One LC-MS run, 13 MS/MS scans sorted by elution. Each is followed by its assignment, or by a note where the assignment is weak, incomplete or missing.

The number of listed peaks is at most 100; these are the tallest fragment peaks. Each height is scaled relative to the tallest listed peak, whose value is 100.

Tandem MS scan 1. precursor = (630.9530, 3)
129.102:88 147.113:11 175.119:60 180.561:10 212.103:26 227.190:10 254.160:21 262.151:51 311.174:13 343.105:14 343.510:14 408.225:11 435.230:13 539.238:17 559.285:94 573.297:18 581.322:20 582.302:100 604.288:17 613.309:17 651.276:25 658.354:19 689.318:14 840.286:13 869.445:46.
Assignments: 175.119 [y1+ +R], 262.151 [y2+ +S], 559.285 [y5+ +PAE], 658.354 [y6+ +V], 869.445 [y8+ +PN], 435.230 [y8++], 311.174 [int. PNV], 408.225 [int. PNVP]
Best match: S[+79.9663]RSTSKS[+79.9663]KPNVPAESR
Probability: 0.15
Next best: S[+79.9663]RSTS[+79.9663]KSKPNVPAESR, probability 0.15; S[+79.9663]RS[+79.9663]TSKSKPNVPAESR, probability 0.10; SRSTS[+79.9663]KS[+79.9663]KPNVPAESR, probability 0.10
The fragments leave the site open.

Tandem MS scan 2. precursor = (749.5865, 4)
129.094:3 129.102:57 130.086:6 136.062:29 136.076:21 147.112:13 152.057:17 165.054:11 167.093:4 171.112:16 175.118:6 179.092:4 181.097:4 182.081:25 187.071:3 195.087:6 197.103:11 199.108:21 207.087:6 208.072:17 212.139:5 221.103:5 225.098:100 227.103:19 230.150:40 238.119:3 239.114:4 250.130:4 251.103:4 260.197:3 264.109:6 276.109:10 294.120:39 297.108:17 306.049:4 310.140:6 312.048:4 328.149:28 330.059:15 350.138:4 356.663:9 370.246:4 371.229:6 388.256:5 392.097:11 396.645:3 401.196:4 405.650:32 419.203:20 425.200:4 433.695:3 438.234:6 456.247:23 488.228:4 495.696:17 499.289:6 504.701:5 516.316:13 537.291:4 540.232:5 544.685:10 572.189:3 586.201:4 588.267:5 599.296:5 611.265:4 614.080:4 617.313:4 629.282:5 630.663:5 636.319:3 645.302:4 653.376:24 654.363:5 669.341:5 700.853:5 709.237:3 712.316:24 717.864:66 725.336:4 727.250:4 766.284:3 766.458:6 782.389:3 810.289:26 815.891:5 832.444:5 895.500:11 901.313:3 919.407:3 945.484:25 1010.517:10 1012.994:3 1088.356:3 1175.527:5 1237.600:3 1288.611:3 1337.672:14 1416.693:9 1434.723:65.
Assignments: 147.112 [y1+ +K], 260.197 [y2+ +I], 388.256 [y3+ +Q], 516.316 [y4+ +Q], 653.376 [y5+ +H], 766.458 [y6+ +L], 895.500 [y7+ +E], 1010.517 [y8+ +D], 1337.672 [y11+ +PTE], 669.341 [y11++], 1434.723 [y12+ +P], 717.864 [y12++], 832.444 [y14++ +TK], 945.484 [y16++ +PE], 630.663 [y16+++], 225.098 [b2+ +SH], 392.097 [b3+ +S[+79.9663]], 727.250 [b6+ +PTH], 129.102 [y1-H2O+], 130.086 [y1-NH3+], 370.246 [y3-H2O+], 371.229 [y3-NH3+], 499.289 [y4-NH3+], 207.087 [b2-H2O+], 294.120 [b3-H3PO4+], 572.189 [b5-H2O+], 629.282 [b6-H3PO4+], 709.237 [b6-H2O+], 810.289 [b7-H3PO4+], 405.650 [b7-H3PO4++], 1088.356 [b9-H2O+], 504.701 [b9-H3PO4++], 544.685 [b9-H2O++], 197.103 [a2+], 171.112 [int. PT-CO], 181.097 [int. PT-H2O], 199.108 [int. PT], 212.139 [int. TK-H2O], 221.103 [int. TH-H2O], 227.103 [int. PE], 230.150 [int. TK], 239.114 [int. TH], 310.140 [int. TPE-H2O], 328.149 [int. TPE], 456.247 [int. PETK], 540.232 [int. PPTED]
Best match: SHS[+79.9663]PTHT[+79.9663]PTPETKPPTEDELHQQIK
Probability: 0.90
Next best: SHS[+79.9663]PT[+79.9663]HTPTPETKPPTEDELHQQIK, probability 0.05
The fragments leave the site open.
Formula: C122H193N35O49P2
Matched intensity: 66%
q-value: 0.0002

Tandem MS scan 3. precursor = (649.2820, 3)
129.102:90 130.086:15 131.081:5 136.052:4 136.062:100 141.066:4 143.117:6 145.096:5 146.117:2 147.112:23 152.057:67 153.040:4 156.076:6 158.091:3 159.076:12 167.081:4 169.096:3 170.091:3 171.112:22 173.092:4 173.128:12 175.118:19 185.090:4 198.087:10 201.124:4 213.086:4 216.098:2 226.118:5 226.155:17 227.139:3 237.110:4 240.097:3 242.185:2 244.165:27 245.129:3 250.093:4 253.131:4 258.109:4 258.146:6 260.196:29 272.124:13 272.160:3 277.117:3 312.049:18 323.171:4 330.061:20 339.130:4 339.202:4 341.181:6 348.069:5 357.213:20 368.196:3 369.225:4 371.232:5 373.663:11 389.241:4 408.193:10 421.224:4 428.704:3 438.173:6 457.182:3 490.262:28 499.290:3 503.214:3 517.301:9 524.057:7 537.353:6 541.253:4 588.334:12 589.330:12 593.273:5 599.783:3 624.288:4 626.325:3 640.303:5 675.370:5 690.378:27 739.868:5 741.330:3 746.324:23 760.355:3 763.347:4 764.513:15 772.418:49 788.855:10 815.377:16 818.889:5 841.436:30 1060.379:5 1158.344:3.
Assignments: 147.112 [y1+ +K], 260.196 [y2+ +L], 389.241 [y3+ +E], 517.301 [y4+ +Q], 588.334 [y5+ +A], 675.370 [y6+ +S], 772.418 [y7+ +P], 640.303 [y11++], 171.112 [b2+ +LG], 272.160 [b3+ +T], 129.102 [y1-H2O+], 130.086 [y1-NH3+], 242.185 [y2-H2O+], 371.232 [y3-H2O+], 499.290 [y4-H2O+], 841.436 [y8-H3PO4+], 421.224 [y8-H3PO4++], 788.855 [y16-H3PO4++], 368.196 [b5-H2O+], 143.117 [a2+], 244.165 [a3+], 198.087 [int. GTG-H2O], 216.098 [int. GTG], 341.181 [int. PDK]
Best match: LGTGGGGS[+79.9663]PDKS[+79.9663]PSAQELK
Probability: 0.98
Formula: C74H126N22O35P2
Matched intensity: 37%
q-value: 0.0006

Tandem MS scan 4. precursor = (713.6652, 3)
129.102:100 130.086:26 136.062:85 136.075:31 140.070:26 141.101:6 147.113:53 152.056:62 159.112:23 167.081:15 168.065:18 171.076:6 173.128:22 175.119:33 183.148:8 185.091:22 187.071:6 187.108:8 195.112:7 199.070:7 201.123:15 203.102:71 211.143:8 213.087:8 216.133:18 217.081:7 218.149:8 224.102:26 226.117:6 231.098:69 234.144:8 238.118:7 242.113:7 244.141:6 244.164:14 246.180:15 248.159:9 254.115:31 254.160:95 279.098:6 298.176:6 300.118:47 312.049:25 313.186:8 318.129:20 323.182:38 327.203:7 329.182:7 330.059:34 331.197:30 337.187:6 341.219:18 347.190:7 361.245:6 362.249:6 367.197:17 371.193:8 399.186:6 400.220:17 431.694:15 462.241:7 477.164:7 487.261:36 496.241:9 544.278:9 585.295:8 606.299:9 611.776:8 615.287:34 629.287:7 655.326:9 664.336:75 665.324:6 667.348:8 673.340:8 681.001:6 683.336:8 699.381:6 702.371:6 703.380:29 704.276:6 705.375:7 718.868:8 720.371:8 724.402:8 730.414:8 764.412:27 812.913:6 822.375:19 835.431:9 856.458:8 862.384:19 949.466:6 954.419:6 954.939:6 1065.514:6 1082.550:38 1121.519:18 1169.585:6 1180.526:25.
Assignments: 147.113 [y1+ +K], 234.144 [y2+ +S], 331.197 [y3+ +P], 730.414 [y7+], 954.419 [y9+ +GS[+79.9663]], 1180.526 [y11+ +PE], 954.939 [y19++], 231.098 [b2+ +TE], 318.129 [b3+ +S], 129.102 [y1-H2O+], 130.086 [y1-NH3+], 216.133 [y2-H2O+], 313.186 [y3-H2O+], 400.220 [y4-H2O+], 856.458 [y9-H3PO4+], 1082.550 [y11-H3PO4+], 1169.585 [y12-H3PO4+], 585.295 [y12-H3PO4++], 718.868 [y15-H3PO4++], 812.913 [y17-H3PO4++], 213.087 [b2-H2O+], 300.118 [b3-H2O+], 399.186 [b4-H2O+], 203.102 [a2+], 681.001 [precursor-H3PO4+++], 224.102 [int. SGP-H2O], 242.113 [int. SGP], 298.176 [int. PLS]
Best match: TESVTSGPLSPEGS[+79.9663]PSKSPSK
Probability: 0.55
Next best: TESVTSGPLSPEGSPSKS[+79.9663]PSK, probability 0.35
The fragments leave the site open.

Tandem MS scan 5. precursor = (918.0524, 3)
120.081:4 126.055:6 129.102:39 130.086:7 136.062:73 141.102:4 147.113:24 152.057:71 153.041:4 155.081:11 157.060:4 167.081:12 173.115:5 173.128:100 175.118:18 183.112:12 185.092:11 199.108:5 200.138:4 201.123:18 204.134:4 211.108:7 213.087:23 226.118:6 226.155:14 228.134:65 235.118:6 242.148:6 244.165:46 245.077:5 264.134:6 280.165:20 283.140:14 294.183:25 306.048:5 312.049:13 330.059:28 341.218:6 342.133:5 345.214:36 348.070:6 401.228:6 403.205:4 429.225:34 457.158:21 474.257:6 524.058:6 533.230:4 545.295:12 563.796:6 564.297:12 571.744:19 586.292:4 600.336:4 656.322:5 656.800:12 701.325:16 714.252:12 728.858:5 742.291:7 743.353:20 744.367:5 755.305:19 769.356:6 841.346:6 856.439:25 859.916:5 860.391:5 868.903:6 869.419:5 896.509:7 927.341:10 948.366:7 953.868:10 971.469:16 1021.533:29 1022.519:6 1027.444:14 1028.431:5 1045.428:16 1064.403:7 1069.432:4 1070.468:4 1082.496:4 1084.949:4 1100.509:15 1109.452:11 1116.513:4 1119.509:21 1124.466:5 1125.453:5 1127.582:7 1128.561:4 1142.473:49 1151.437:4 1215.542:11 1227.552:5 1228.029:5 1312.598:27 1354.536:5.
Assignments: 147.113 [y1+ +K], 294.183 [y2+ +F], 755.305 [y6+], 927.341 [y8+ +GD], 1064.403 [y9+ +H], 1151.437 [y10+ +S], 953.868 [y17++], 228.134 [b2+ +LN], 341.218 [b3+ +I], 129.102 [y1-H2O+], 130.086 [y1-NH3+], 211.108 [b2-NH3+], 200.138 [a2+], 120.081 [imm F]
Best match: LNIQS[+79.9663]PLSSQDNSHSHGDC[+57.0215]GEDFK
Probability: 0.85
Formula: C109H167N34O46PS
Matched intensity: 17%
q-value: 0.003

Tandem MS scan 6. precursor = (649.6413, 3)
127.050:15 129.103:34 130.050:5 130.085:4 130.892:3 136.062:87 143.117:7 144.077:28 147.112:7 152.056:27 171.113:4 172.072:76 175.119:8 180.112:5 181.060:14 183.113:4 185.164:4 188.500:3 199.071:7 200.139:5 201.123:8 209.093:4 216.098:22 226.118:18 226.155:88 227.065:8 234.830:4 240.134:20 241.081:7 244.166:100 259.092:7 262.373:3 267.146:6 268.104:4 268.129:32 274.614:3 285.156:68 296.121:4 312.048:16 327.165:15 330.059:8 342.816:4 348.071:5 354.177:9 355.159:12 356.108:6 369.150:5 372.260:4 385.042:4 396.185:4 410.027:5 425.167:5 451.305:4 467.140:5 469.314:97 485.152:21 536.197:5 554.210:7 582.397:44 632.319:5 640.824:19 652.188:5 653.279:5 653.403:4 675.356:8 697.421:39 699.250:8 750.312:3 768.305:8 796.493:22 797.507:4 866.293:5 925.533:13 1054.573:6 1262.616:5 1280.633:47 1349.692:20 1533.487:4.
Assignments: 147.112 [y1+ +K], 244.166 [y2+ +P], 372.260 [y3+ +K], 469.314 [y4+ +P], 582.397 [y5+ +I], 697.421 [y6+ +D], 796.493 [y7+ +V], 925.533 [y8+ +E], 1054.573 [y9+ +E], 172.072 [b2+ +NG], 285.156 [b3+ +L], 129.103 [y1-H2O+], 130.085 [y1-NH3+], 226.155 [y2-H2O+], 451.305 [y4-H2O+], 1349.692 [y12-H3PO4+], 675.356 [y12-H3PO4++], 267.146 [b3-H2O+], 268.129 [b3-NH3+], 354.177 [b4-H2O+], 355.159 [b4-NH3+], 144.077 [a2+], 143.117 [int. GL-CO], 171.113 [int. GL], 183.113 [int. LS-H2O], 201.123 [int. LS], 216.098 [int. SQ], 226.118 [int. QP], 241.081 [int. EE-H2O], 259.092 [int. EE], 652.188 [int. PS[+79.9663]EEE]
Best match: NGLSQPS[+79.9663]EEEVDIPKPK
Probability: 0.98
Formula: C80H132N21O33P
Matched intensity: 63%

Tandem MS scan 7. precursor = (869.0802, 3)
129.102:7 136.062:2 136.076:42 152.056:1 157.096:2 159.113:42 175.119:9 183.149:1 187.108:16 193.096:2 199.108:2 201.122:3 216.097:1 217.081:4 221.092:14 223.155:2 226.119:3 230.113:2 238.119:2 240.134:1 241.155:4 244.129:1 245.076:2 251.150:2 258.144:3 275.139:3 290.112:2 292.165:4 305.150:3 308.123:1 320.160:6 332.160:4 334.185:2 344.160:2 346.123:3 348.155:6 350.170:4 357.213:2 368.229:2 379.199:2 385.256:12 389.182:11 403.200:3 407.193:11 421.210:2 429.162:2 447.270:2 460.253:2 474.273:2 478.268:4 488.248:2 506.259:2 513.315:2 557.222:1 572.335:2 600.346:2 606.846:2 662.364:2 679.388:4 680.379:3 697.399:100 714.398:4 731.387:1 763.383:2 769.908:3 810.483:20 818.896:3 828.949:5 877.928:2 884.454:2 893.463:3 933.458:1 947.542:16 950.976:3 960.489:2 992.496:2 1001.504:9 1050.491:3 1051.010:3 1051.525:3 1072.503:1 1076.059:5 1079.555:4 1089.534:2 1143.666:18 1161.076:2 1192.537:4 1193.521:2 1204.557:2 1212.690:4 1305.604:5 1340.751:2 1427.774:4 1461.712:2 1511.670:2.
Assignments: 175.119 [y1+ +R], 385.256 [y3+ +PI], 513.315 [y4+ +Q], 600.346 [y5+ +S], 697.399 [y6+ +P], 810.483 [y7+ +I], 947.542 [y8+ +H], 474.273 [y8++], 1143.666 [y10+ +PV], 572.335 [y10++], 763.383 [y13++ +SQS[+79.9663]], 877.928 [y15++ +TQ], 1050.491 [y18++ +TDE], 187.108 [b2+ +SV], 350.170 [b3+ +Y], 407.193 [b4+ +G], 506.259 [b5+ +V], 368.229 [y3-NH3+], 292.165 [y5-NH3++], 679.388 [y6-H2O+], 680.379 [y6-NH3+], 1212.690 [y11-H3PO4+], 606.846 [y11-H3PO4++], 1340.751 [y12-H3PO4+], 1427.774 [y13-H3PO4+], 714.398 [y13-H3PO4++], 818.896 [y14-NH3++], 828.949 [y15-H3PO4++], 893.463 [y16-H3PO4++], 950.976 [y17-H3PO4++], 1001.504 [y18-H3PO4++], 1079.555 [y20-H3PO4++], 1161.076 [y21-H3PO4++], 332.160 [b3-H2O+], 389.182 [b4-H2O+], 488.248 [b5-H2O+], 159.113 [a2+], 379.199 [a4+], 478.268 [a5+], 129.102 [int. GV-CO], 157.096 [int. GV], 193.096 [int. YG-CO], 201.122 [int. VT], 216.097 [int. QS], 217.081 [int. TD], 221.092 [int. YG], 223.155 [int. HI-CO], 226.119 [int. QP], 230.113 [int. TQ], 240.134 [int. GVT-H2O], 245.076 [int. DE], 251.150 [int. HI], 258.144 [int. GVT], 320.160 [int. VYG], 334.185 [int. PVH], 346.123 [int. TDE], 421.210 [int. YGVT], 447.270 [int. PVHI], 136.076 [imm Y]
Best match: SVYGVTDETQSQS[+79.9663]PVHIPSQPIR
Probability: 0.99
Formula: C109H174N31O41P
Matched intensity: 85%
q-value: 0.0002

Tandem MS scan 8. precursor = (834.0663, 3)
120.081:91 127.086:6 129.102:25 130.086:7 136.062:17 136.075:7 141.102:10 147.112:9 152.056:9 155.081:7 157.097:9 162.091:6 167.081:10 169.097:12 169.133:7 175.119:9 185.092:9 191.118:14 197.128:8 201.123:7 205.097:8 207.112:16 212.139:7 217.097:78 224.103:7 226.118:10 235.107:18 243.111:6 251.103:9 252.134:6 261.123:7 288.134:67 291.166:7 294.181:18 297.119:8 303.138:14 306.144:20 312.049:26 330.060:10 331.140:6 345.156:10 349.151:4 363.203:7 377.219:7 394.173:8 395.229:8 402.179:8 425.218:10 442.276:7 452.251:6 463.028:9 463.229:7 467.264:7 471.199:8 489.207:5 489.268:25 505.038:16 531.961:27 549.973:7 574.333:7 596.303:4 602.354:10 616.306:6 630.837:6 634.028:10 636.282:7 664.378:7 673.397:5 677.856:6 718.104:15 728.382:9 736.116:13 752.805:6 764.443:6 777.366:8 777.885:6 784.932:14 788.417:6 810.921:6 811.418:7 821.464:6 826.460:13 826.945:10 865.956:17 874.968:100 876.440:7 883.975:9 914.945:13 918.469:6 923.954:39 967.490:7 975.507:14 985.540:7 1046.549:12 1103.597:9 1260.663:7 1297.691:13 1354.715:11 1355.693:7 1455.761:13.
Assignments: 147.112 [y1+ +K], 291.166 [y3+ +SG], 489.268 [y5+ +PT], 463.229 [y8++ +LRS[+79.9663]], 777.366 [y16++], 923.954 [y19++ +PPV], 235.107 [b2+ +FS], 306.144 [b3+ +A], 129.102 [y1-H2O+], 130.086 [y1-NH3+], 985.540 [y10-H3PO4+], 1297.691 [y14-H3PO4+], 1354.715 [y15-H3PO4+], 677.856 [y15-H3PO4++], 1455.761 [y16-H3PO4+], 728.382 [y16-H3PO4++], 874.968 [y19-H3PO4++], 914.945 [y19-H2O++], 918.469 [y20-H3PO4++], 975.507 [y22-H3PO4++], 217.097 [b2-H2O+], 288.134 [b3-H2O+], 636.282 [b7-H2O+], 207.112 [a2+], 127.086 [int. GP-CO], 155.081 [int. GP], 157.097 [int. SP-CO], 167.081 [int. SP-H2O], 169.133 [int. PV-CO], 185.092 [int. SP], 197.128 [int. PV], 201.123 [int. VT], 205.097 [int. FG], 294.181 [int. PPV], 349.151 [int. FGGS], 395.229 [int. PPVT], 452.251 [int. PPVTG], 120.081 [imm F]
Best match: FSAFGGSPPVTGPGSASALRS[+79.9663]PTSGK
Probability: 0.85
Next best: FSAFGGSPPVTGPGSAS[+79.9663]ALRSPTSGK, probability 0.10
The fragments leave the site open.
Formula: C106H167N30O38P
Matched intensity: 56%
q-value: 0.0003

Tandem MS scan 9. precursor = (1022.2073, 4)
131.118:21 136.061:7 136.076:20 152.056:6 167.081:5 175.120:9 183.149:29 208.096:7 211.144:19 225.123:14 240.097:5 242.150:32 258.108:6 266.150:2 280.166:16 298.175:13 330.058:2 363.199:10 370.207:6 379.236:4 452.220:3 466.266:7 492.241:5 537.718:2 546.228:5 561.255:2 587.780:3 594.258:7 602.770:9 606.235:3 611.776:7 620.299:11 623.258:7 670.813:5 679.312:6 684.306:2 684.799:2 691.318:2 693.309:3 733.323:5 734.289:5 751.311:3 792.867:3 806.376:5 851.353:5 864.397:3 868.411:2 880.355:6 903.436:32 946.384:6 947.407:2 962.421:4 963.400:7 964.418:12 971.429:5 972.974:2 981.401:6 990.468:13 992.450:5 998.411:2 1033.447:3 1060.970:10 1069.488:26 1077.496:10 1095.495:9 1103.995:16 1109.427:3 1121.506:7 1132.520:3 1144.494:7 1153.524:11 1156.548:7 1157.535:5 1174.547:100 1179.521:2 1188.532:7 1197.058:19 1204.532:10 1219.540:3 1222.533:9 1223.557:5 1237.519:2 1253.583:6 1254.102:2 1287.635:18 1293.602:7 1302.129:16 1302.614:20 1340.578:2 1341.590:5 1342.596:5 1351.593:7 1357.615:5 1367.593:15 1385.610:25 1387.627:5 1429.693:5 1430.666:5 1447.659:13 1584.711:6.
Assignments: 175.120 [y1+ +R], 363.199 [y3+ +ST], 492.241 [y4+ +E], 620.299 [y5+ +Q], 806.376 [y6+ +W], 903.436 [y7+ +P], 452.220 [y7++], 990.468 [y8+ +S], 1077.496 [y9+ +S], 1174.547 [y10+ +P], 587.780 [y10++], 1287.635 [y11+ +L], 1447.659 [y12+ +C[+57.0215]], 1584.711 [y13+ +H], 792.867 [y13++], 971.429 [y16++ +ENN], 1069.488 [y18++ +PV], 242.150 [b2+ +LQ], 370.207 [b3+ +Q], 864.397 [b7+], 992.450 [b8+ +Q], 1121.506 [b9+ +E], 561.255 [b9++], 1222.533 [b10+ +T], 611.776 [b10++], 1385.610 [b11+ +Y], 693.309 [b11++], 1156.548 [y10-H2O+], 1157.535 [y10-NH3+], 962.421 [y16-H2O++], 1060.970 [y18-NH3++], 1103.995 [y19-H3PO4++], 1153.524 [y20-H3PO4++], 1197.058 [y21-H3PO4++], 1237.519 [y21-NH3++], 1253.583 [y22-H3PO4++], 1302.129 [y23-H3PO4++], 1342.596 [y23-NH3++], 225.123 [b2-NH3+], 1204.532 [b10-H2O+], 602.770 [b10-H2O++], 1367.593 [b11-H2O+], 684.306 [b11-H2O++], 684.799 [b11-NH3++], 733.323 [b12-NH3++], 1357.615 [a11+], 183.149 [int. PL-CO], 211.144 [int. PL], 240.097 [int. QE-H2O], 258.108 [int. QE], 280.166 [int. PLS-H2O], 298.175 [int. PLS], 691.318 [int. PVENNH], 136.076 [imm Y]
Best match: LQQENNHQETYPLSVS[+79.9663]PVENNHC[+57.0215]LPSSPWQESTR
Probability: 0.98
Formula: C170H258N51O63PS
Matched intensity: 72%
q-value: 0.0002

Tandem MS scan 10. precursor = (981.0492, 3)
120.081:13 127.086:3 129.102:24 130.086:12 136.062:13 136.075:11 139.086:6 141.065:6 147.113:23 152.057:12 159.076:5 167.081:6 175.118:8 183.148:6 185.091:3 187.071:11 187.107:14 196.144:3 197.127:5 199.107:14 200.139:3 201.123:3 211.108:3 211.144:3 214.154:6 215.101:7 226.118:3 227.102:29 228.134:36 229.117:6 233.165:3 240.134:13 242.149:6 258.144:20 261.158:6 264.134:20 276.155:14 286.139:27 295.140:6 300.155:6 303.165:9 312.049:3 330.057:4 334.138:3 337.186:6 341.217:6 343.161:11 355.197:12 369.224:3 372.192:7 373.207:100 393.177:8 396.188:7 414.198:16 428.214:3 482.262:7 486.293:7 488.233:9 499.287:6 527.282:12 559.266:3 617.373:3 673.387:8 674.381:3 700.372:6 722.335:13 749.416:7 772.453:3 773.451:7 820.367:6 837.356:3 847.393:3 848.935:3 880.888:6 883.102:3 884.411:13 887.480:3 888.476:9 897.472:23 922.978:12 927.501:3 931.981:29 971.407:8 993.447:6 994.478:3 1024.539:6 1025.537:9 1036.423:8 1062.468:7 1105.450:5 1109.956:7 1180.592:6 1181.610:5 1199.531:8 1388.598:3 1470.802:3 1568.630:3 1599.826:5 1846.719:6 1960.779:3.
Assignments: 147.113 [y1+ +K], 276.155 [y2+ +E], 373.207 [y3+ +P], 187.107 [y3++], 488.233 [y4+ +D], 559.266 [y5+ +A], 722.335 [y6+ +Y], 837.356 [y7+ +D], 993.447 [y9+ +GV], 187.071 [b2+ +AD], 286.139 [b3+ +V], 414.198 [b4+ +Q], 527.282 [b5+ +L], 129.102 [y1-H2O+], 130.086 [y1-NH3+], 355.197 [y3-H2O+], 1062.468 [y10-H3PO4+], 1199.531 [y11-H3PO4+], 396.188 [b4-H2O+], 159.076 [a2+], 258.144 [a3+], 499.287 [a5+], 341.217 [int. VQL], 343.161 [int. DVQ], 120.081 [imm F], 136.075 [imm Y]
Best match: ADVQLFMADDAYS[+79.9663]HHS[+79.9663]GVDYADPEK
Probability: 0.80
Next best: ADVQLFMADDAY[+79.9663]SHHS[+79.9663]GVDYADPEK, probability 0.20
The fragments leave the site open.

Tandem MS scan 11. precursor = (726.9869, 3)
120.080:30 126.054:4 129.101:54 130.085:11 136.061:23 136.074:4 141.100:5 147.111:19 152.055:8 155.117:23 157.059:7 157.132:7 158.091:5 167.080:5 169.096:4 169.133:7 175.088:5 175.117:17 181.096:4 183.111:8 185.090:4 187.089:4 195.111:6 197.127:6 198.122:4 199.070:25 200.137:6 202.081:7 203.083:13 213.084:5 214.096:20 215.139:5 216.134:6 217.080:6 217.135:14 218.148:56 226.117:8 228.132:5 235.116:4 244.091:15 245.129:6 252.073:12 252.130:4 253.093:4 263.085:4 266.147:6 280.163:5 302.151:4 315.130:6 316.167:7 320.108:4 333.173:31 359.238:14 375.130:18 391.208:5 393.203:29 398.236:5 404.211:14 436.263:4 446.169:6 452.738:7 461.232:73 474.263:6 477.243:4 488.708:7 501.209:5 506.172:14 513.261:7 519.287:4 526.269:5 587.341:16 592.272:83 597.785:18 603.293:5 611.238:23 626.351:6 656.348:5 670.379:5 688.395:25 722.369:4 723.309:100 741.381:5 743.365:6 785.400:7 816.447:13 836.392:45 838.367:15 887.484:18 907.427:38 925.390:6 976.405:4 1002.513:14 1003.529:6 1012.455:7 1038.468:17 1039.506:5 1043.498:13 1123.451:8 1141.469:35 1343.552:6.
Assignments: 147.111 [y1+ +K], 218.148 [y2+ +A], 333.173 [y3+ +D], 404.211 [y4+ +A], 461.232 [y5+ +G], 592.272 [y6+ +M], 723.309 [y7+ +M], 836.392 [y8+ +I], 907.427 [y9+ +A], 1038.468 [y10+ +M], 216.134 [b2+ +KS], 611.238 [b5+ +S[+79.9663]LD], 838.367 [b7+ +LN], 925.390 [b8+ +S], 1141.469 [b10+ +SE], 1343.552 [b12+ +MA], 129.101 [y1-H2O+], 130.085 [y1-NH3+], 200.137 [y2-H2O+], 198.122 [b2-H2O+], 398.236 [b4-H3PO4+], 513.261 [b5-H3PO4+], 626.351 [b6-H3PO4+], 1043.498 [b10-H3PO4+], 1123.451 [b10-H2O+], 175.088 [int. MA-CO], 199.070 [int. SE-H2O], 202.081 [int. NS], 203.083 [int. MA], 217.080 [int. SE], 217.135 [int. IM-CO], 228.132 [int. LN], 244.091 [int. GAD], 245.129 [int. IM], 263.085 [int. MM], 315.130 [int. GADA], 316.167 [int. MAI], 320.108 [int. MMG], 375.130 [int. MGAD]
Best match: KSS[+79.9663]LDLNSSEMAIMMGADAK
Probability: 0.80
Next best: KS[+79.9663]SLDLNSSEMAIMMGADAK, probability 0.20
The fragments leave the site open.

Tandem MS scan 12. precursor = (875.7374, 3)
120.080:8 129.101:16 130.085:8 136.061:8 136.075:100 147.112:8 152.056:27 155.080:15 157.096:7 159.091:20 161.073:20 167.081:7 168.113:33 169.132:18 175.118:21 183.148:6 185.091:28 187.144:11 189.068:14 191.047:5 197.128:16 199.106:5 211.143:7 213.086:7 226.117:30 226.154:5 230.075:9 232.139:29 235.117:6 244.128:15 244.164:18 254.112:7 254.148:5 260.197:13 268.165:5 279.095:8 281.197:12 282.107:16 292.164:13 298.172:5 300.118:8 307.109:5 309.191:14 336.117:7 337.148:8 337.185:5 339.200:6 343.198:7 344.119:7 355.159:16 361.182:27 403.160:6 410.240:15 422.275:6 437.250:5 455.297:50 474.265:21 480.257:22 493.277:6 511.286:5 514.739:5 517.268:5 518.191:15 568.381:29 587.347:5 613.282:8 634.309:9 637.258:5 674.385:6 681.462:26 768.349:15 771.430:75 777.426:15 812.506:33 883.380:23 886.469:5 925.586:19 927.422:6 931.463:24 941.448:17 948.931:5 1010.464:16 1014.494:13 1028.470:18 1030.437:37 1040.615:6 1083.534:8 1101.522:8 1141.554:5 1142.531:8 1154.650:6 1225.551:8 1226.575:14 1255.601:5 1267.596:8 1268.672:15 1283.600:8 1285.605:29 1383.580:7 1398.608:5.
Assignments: 175.118 [y1+ +R], 232.139 [y2+ +G], 361.182 [y3+ +E], 474.265 [y4+ +I], 587.347 [y5+ +L], 674.385 [y6+ +S], 771.430 [y7+ +P], 931.463 [y8+ +C[+57.0215]], 1383.580 [y12+], 1255.601 [y24++], 213.086 [b2+ +DP], 300.118 [b3+ +S], 518.191 [b5+ +MS], 927.422 [b10+], 1028.470 [b11+ +T], 1141.554 [b12+ +L], 1014.494 [y9-H3PO4+], 1101.522 [y10-H3PO4+], 1285.605 [y12-H3PO4+], 282.107 [b3-H2O+], 1010.464 [b11-H2O+], 185.091 [a2+], 226.117 [int. AAT-H2O], 244.128 [int. AAT], 268.165 [int. PLG], 298.172 [int. SPL], 339.200 [int. PLGA], 410.240 [int. PLGAA], 511.286 [int. PLGAAT]
Best match: DPSMSPLGAATLTPSST[+79.9663]C[+57.0215]PSLIEGR
Probability: 0.70
Next best: DPSMSPLGAATLTPSS[+79.9663]TC[+57.0215]PSLIEGR, probability 0.20; DPSMSPLGAATLTPS[+79.9663]STC[+57.0215]PSLIEGR, probability 0.05
The fragments leave the site open.

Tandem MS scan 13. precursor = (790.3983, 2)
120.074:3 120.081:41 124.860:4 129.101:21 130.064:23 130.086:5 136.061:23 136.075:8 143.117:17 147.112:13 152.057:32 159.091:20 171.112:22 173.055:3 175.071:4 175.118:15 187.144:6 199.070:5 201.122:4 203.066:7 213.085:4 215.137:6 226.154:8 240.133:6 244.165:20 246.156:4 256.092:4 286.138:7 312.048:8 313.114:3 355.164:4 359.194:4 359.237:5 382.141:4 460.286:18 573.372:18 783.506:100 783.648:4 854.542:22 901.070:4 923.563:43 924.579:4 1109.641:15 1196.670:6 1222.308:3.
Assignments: 175.118 [y1+ +R], 246.156 [y2+ +A], 359.237 [y3+ +L], 460.286 [y4+ +T], 573.372 [y5+ +L], 783.506 [y7+ +PI], 854.542 [y8+ +A], 171.112 [b2+ +VA], 286.138 [b3+ +D], 923.563 [y9-H3PO4+], 1109.641 [y10-H3PO4+], 1196.670 [y11-H3PO4+], 355.164 [b4-H2O+], 143.117 [a2+], 175.071 [int. DS-CO], 187.144 [int. LT-CO], 203.066 [int. DS], 215.137 [int. LT], 159.091 [imm W]
Best match: VADSWS[+79.9663]APILTLAR
Probability: 0.99
Formula: C68H111N18O23P
Matched intensity: 56%

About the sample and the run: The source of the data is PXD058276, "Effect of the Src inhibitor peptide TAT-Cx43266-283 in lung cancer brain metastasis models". This one is from Mus musculus. Experimental condition: extract: phosphopeptides (titanium dioxide enrichment). Proteins were proteolysed with trypsin. Spectrometer: Q Exactive.